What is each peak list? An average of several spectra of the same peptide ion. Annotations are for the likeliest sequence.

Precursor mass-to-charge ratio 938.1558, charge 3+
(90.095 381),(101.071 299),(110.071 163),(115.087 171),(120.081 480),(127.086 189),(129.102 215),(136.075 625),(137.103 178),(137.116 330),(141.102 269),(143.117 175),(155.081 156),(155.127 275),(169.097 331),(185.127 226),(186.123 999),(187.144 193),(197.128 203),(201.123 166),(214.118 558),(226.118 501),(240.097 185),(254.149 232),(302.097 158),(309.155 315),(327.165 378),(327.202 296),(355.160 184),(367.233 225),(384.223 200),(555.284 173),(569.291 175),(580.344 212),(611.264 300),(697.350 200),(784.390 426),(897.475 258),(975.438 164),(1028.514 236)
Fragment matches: 155.127: y1 +K(+8.01), 555.284: y5, 784.390: y7 +TQ, 897.475: y8 +L, 1028.514: y9 +M, 214.118: b2 +NV, 327.202: b3 +L, 384.223: b4 +G, 137.116: y1-18, 580.344: b6-18, 186.123: a2, 302.097: internal DDA, 309.155: internal PQT-18, 327.165: internal PQT, 569.291: internal PQTLE, 697.350: internal PQTLEQ, 101.071: immonium Q, 136.075: immonium Y
Candidate sequences: {"NVLGLTLPQTLEQYDVMLTQDDAVK(+8.01)": "90%"}
Chemical formula: C117[13C]6H202N28[15N]2O42S; Monoisotopic mass: 2811.4456 Da; Share of listed intensity explained: 54%; Bonds covered: 8 of 24; Source protein: Dihydroxy-acid dehydratase (ilvD, P05791); Protein positions: 351-375; Taxon: Escherichia coli; Stretches of unproven order: N1-V2, L5-V16, T19-Q20, D21-V24

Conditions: Origin (species): Escherichia coli. Fragmentation: HCD.